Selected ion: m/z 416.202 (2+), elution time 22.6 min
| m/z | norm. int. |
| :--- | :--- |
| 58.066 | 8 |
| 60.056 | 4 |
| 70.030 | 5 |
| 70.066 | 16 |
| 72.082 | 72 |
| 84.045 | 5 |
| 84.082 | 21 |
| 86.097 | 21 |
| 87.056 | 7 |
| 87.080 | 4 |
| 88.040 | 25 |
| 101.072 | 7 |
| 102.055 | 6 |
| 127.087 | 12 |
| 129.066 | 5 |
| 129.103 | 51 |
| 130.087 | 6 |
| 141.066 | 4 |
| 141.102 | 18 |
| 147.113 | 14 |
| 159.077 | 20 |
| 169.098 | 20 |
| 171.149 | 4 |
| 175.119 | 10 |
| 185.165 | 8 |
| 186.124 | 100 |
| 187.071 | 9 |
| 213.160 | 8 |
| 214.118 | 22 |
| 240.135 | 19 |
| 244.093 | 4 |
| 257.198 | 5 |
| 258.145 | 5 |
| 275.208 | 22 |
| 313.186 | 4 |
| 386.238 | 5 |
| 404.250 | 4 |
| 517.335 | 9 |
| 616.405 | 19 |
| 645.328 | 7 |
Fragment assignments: 175.119 is y1 +R | 645.328 is y6 | 187.071 is b2 +DA | 244.093 is b3 +G | 88.040 is a1 | 159.077 is a2 | 72.082 is immonium V | 84.045 is immonium E-H2O | 87.056 is immonium N | 102.055 is immonium E
Best hit: DAGAEVNR (fairly high)
PTMs: none | Chemical formula: C32H54N12O14 | Calculated mass: 830.3882 Da | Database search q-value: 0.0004 | From protein: Molybdopterin molybdenumtransferase (moeA1, I7GE74) | Species: Mycolicibacterium smegmatis
Likely also present: NVVLEKK, 2+, precursor 415.26. Ions: 147.113 is y1 | 214.118 is b2 | 275.208 is y2 | 313.186 is b3 | 404.250 is y3 | 517.335 is y4 | 616.405 is y5

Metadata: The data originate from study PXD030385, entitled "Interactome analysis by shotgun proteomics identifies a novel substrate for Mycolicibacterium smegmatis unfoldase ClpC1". The sample was sourced from Mycolicibacterium smegmatis MC2 155. Recorded for this sample: strain: MC2155; treatment: anti-FLAG co-immunoprecipitation. Proteolytic enzyme: trypsin. Recorded on Q Exactive.